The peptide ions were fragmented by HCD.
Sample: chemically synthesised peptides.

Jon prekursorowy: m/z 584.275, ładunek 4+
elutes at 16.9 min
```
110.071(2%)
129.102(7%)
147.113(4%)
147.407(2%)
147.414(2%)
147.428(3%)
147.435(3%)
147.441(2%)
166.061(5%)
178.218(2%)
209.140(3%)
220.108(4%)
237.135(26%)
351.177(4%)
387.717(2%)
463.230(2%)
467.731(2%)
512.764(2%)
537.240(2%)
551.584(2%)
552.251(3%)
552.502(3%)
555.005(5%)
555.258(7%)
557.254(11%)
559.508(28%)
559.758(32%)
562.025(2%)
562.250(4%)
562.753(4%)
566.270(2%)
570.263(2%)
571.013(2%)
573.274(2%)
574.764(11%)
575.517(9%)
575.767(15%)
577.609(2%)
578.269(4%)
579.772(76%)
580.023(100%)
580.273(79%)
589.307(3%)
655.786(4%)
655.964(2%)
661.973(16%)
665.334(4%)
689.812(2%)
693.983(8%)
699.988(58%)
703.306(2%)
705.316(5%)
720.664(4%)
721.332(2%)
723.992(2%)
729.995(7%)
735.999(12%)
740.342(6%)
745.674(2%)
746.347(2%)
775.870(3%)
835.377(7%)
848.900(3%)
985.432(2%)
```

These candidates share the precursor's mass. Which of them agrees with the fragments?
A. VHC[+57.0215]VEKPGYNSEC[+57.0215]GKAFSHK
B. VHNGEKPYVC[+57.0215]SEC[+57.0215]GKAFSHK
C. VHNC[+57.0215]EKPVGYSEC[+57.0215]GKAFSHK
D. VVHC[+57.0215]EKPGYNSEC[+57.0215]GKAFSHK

VHNGEKPYVC[+57.0215]SEC[+57.0215]GKAFSHK, labeled B. Count the b and y ions that match: 9 for A, 19 for B, 11 for C and 7 for D.

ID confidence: very strong
Interpreted peaks: 110.071 immonium H | 129.102 y1-18 | 147.113 y1 | 209.140 a2 | 237.135 b2 | 351.177 b3 | 387.717 y7^2 | 463.230 b8^2 | 467.731 y8^2 | 512.764 b9^2 | 537.240 b5 | 557.254 y14^3 | 559.508 y19^4 | 559.758 y19^4 13C | 575.767 y10^2 | 579.772 p-18^4 | 580.023 p-17^4 | 580.273 p-17^4 13C | 589.307 y5 | 655.786 y11^2 | 661.973 y17^3 | 665.334 b6 | 699.988 y18^3 | 705.316 y12^2 | 729.995 b19^3 | 745.674 y19^3 | 835.377 y14^2